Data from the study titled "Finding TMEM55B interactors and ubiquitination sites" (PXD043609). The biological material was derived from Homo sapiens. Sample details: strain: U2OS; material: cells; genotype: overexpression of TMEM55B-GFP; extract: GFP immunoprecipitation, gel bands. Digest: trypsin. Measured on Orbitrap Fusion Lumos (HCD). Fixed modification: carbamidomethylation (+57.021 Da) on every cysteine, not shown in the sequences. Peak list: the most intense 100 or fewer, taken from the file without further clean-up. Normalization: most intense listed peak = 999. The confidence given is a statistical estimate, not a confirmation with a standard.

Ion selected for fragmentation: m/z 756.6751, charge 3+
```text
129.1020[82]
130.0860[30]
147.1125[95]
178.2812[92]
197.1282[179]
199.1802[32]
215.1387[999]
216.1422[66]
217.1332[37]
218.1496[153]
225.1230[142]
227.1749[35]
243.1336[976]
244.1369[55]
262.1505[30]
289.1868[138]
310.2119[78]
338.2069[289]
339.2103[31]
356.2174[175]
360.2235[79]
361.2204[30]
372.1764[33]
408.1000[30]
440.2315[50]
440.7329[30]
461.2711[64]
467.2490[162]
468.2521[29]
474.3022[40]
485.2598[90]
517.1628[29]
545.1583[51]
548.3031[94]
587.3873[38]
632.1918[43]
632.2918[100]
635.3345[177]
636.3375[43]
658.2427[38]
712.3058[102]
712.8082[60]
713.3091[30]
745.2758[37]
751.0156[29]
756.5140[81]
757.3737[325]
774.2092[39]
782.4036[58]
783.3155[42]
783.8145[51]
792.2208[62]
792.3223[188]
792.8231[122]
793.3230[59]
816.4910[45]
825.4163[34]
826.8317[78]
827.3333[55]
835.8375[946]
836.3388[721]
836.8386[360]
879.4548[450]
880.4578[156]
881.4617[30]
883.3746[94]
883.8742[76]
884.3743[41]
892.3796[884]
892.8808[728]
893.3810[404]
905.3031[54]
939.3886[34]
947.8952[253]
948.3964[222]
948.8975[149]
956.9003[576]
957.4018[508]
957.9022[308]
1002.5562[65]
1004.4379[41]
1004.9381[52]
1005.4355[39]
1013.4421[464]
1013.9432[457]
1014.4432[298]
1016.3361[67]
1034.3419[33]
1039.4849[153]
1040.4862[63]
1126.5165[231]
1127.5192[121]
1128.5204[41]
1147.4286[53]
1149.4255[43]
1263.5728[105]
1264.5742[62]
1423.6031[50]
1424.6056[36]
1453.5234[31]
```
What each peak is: y1 +K (147.1125), y2 +A (218.1496), y3 +A (289.1868), y4 +A (360.2235), y5 +T (461.2711), y6 +S (548.3031), y7 +S (635.3345), y8 +F (782.4036), y9 +P (879.4548), y9 2+ (440.2315), y10 +C (1039.4849), y11 +S (1126.5165), y12 +H (1263.5728), y12 2+ (632.2918), y13 +C (1423.6031), y13 2+ (712.3058), y14 2+ +C (792.3223), y15 2+ +S (835.8375), y16 2+ +L (892.3796), y17 2+ +E (956.9003), y18 2+ +L (1013.4421), b2 +EL (243.1336), b3 +L (356.2174), b4 +E (485.2598), y1-H2O (129.1020), y1-NH3 (130.0860), y14-H2O 2+ (783.3155), y14-NH3 2+ (783.8145), y15-H2O 2+ (826.8317), y16-H2O 2+ (883.3746), y17-H2O 2+ (947.8952), y18-H2O 2+ (1004.4379), b2-H2O (225.1230), b3-H2O (338.2069), b4-H2O (467.2490), a2 (215.1387), int. LL-CO (199.1802), int. LL (227.1749), int. SCC (408.1000), int. SCCH (545.1583), a2 M+1 (216.1422), b2 M+1 (244.1369), b3-H2O M+1 (339.2103), y9 2+ M+1 (440.7329), b4-H2O M+1 (468.2521), y7 M+1 (636.3375), y13 2+ M+1 (712.8082), y13 2+ M+2 (713.3091), y14 2+ M+1 (792.8231), y14 2+ M+2 (793.3230), y15-H2O 2+ M+1 (827.3333), y15 2+ M+1 (836.3388), y15 2+ M+2 (836.8386), y9 M+1 (880.4578), y9 M+2 (881.4617), y16-H2O 2+ M+1 (883.8742), y16-H2O 2+ M+2 (884.3743), y16 2+ M+1 (892.8808), y16 2+ M+2 (893.3810), y17-H2O 2+ M+1 (948.3964), y17-H2O 2+ M+2 (948.8975), y17 2+ M+1 (957.4018), y17 2+ M+2 (957.9022), y18-H2O 2+ M+1 (1004.9381), y18-H2O 2+ M+2 (1005.4355), y18 2+ M+1 (1013.9432), y18 2+ M+2 (1014.4432), y10 M+1 (1040.4862), y11 M+1 (1127.5192), y11 M+2 (1128.5204), y12 M+1 (1264.5742), y13 M+1 (1424.6056)
Assignment: ELLELSCCHSCPFSSTAAAK 0.99
Modified residues: only the fixed ones
Monoisotopic mass: 2267.0021 Da
Matched intensity: 89%
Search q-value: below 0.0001
Neutral mass: 2267.003 Da